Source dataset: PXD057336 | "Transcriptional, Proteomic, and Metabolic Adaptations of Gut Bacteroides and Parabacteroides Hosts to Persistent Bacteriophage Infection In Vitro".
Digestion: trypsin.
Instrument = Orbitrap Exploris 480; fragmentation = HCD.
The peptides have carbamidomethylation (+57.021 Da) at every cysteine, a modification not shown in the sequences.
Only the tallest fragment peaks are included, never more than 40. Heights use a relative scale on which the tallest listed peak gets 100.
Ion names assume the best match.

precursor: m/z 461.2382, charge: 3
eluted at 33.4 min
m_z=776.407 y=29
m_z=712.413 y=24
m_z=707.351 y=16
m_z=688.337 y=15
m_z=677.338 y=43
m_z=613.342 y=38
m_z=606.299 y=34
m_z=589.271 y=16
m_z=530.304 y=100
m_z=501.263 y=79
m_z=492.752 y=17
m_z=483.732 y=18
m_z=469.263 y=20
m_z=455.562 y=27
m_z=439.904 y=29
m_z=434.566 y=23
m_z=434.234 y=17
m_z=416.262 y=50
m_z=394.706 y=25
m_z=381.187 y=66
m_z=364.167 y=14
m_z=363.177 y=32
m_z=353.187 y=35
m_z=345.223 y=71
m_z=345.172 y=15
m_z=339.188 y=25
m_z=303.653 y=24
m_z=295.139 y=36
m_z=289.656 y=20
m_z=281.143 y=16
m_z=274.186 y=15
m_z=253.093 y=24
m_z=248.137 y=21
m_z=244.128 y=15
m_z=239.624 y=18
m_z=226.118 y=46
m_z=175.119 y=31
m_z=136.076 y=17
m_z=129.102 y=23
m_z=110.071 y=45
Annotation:
175.119,y1 +R
274.186,y2 +V
345.223,y3 +A
416.262,y4 +A
530.304,y5 +N
677.338,y6 +M(+15.99)
776.407,y7 +V
501.263,y9 2+ +PQ
244.128,b2 +KD
381.187,b3 +H
239.624,b4 2+ +P
606.299,b5 +Q
303.653,b5 2+
353.187,b6 2+ +V
613.342,y6-CH4SO
712.413,y7-CH4SO
469.263,y9-CH4SO 2+
492.752,y9-NH3 2+
226.118,b2-H2O
363.177,b3-H2O
589.271,b5-NH3
295.139,b5-NH3 2+
688.337,b6-NH3
439.904,p-CH4SO 3+
455.562,p-NH3 3+
253.093,internal DH
110.071,Imm-H
ID: KDHPQVM(+15.99)NAAVR
Conf.: 99%
Modified residues: oxidation on M7; Mass error: -0.3 ppm; Explained intensity: 80%